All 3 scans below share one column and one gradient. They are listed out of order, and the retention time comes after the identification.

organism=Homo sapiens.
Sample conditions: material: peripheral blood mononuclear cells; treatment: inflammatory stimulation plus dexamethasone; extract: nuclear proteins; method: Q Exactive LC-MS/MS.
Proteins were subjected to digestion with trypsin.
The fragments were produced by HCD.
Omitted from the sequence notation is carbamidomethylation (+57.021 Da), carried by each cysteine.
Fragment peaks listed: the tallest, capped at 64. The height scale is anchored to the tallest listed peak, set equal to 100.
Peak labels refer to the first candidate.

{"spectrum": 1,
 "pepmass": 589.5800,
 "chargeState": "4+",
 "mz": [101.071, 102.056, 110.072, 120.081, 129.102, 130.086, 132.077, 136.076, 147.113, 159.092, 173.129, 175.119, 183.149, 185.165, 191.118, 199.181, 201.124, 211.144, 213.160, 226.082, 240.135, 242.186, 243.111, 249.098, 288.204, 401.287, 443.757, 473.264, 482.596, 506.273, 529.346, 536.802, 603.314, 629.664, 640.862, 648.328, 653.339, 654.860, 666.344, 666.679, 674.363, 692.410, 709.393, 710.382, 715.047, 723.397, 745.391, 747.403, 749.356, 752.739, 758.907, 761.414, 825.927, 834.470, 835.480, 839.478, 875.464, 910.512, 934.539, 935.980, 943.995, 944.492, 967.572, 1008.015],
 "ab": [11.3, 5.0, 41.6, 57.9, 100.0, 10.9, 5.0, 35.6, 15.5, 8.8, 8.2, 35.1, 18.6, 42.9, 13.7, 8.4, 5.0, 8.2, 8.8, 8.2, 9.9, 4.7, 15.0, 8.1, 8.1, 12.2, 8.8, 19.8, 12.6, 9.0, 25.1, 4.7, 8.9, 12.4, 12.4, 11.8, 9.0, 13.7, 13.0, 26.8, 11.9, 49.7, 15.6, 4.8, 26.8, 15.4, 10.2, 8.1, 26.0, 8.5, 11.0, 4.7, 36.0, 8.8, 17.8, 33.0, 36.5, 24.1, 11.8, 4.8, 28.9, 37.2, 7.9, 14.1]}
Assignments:
| m/z | ion |
|---|---|
| 175.119 | y1 +R |
| 288.204 | y2 +L |
| 401.287 | y3 +L |
| 529.346 | y4 +Q |
| 692.410 | y5 +Y |
| 839.478 | y6 +F |
| 910.512 | y7 +A |
| 825.927 | y13++ |
| 875.464 | y14++ +V |
| 943.995 | y15++ +H |
| 629.664 | y15+++ |
| 1008.015 | y16++ +Q |
| 715.047 | y17+++ +K |
| 752.739 | y18+++ +L |
| 213.160 | b2 +VL |
| 654.860 | b11++ |
| 723.397 | b12++ +H |
| 482.596 | b12+++ |
| 758.907 | b13++ +A |
| 506.273 | b13+++ |
| 185.165 | a2 |
| 242.186 | internal-LK |
| 101.071 | imm(Q) |
| 102.056 | imm(E) |
| 110.072 | imm(H) |
| 120.081 | imm(F) |
| 136.076 | imm(Y) |
| 944.492 | y15++ isotope |
Assignment: VLKQHVGERNFHAFYQLLR, 0.90
Recorded at 85.4 min

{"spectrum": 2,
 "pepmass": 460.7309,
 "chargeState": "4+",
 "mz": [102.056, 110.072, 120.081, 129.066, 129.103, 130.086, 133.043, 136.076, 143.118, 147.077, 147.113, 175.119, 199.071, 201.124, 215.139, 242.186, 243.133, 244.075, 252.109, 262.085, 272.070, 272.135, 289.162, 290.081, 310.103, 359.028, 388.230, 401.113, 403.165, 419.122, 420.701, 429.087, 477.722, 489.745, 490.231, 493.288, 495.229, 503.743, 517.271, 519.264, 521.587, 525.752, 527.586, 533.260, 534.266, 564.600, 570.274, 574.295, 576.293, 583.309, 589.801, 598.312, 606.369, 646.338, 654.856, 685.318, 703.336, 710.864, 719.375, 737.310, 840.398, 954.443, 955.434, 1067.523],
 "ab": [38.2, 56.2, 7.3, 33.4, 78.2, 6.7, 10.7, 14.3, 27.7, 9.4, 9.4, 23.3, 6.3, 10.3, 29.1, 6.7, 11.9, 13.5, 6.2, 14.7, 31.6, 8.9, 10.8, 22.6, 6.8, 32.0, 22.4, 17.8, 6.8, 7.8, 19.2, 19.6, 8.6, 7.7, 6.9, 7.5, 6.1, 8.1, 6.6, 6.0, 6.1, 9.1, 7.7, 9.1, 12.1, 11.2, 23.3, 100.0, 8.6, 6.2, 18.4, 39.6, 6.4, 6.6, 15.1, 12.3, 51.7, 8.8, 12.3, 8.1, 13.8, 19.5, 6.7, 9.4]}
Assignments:
| m/z | ion |
|---|---|
| 175.119 | y1 +R |
| 289.162 | y2 +N |
| 388.230 | y3 +V |
| 517.271 | y4 +E |
| 574.295 | y5 +G |
| 703.336 | y6 +E |
| 840.398 | y7 +H |
| 420.701 | y7++ |
| 954.443 | y8 +N |
| 477.722 | y8++ |
| 1067.523 | y9 +I |
| 534.266 | y9++ |
| 598.312 | y10++ +K |
| 654.856 | y11++ +I |
| 719.375 | y12++ +E |
| 533.260 | y13+++ +C |
| 243.133 | b2 +IE |
| 403.165 | b3 +C |
| 272.135 | y2-NH3 |
| 525.752 | y9-NH3++ |
| 589.801 | y10-NH3++ |
| 646.338 | y11-NH3++ |
| 710.864 | y12-NH3++ |
| 215.139 | a2 |
| 242.186 | internal-IK |
| 252.109 | internal-NH |
| 262.085 | internal-EC-CO |
| 272.070 | internal-EC-H2O |
| 290.081 | internal-EC |
| 401.113 | internal-ECE-H2O |
| 419.122 | internal-ECE |
| 493.288 | internal-KINH |
| 102.056 | imm(E) |
| 110.072 | imm(H) |
| 133.043 | imm(C(cam)) |
Assignment: IECEIKINHEGEVNR, 0.99
Recorded at 16.0 min

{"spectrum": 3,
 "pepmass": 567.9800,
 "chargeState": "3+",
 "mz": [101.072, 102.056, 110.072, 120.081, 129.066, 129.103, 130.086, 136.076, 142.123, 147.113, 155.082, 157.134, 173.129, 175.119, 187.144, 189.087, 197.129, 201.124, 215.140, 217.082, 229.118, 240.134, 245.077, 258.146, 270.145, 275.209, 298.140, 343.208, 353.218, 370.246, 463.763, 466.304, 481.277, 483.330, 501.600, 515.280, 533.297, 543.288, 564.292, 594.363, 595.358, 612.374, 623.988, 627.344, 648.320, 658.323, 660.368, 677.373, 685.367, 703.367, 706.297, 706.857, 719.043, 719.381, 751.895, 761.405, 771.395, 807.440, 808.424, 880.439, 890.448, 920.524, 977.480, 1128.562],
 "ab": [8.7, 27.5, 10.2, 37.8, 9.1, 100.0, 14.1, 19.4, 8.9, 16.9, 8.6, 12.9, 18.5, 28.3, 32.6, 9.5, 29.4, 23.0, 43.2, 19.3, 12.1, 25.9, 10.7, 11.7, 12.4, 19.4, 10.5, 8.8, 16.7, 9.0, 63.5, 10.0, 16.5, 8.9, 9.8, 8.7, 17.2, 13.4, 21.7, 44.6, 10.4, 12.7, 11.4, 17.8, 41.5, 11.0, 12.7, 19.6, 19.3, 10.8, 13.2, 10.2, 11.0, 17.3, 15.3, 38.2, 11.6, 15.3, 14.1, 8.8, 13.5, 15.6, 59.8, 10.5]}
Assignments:
| m/z | ion |
|---|---|
| 147.113 | y1 +K |
| 275.209 | y2 +K |
| 533.297 | y4 +EE |
| 648.320 | y5 +D |
| 761.405 | y6 +L |
| 890.448 | y7 +E |
| 977.480 | y8 +S |
| 612.374 | b5 |
| 129.103 | y1-H2O |
| 130.086 | y1-NH3 |
| 515.280 | y4-H2O |
| 258.146 | y4-H2O++ |
| 353.218 | b3-H2O |
| 481.277 | b4-H2O |
| 594.363 | b5-H2O |
| 102.056 | a1 |
| 215.140 | a2 |
| 370.246 | internal-IKQ |
| 483.330 | internal-IKQL |
| 101.072 | imm(Q) |
Assignment: EIKQLLSELDEEKK, 0.98
Recorded at 85.8 min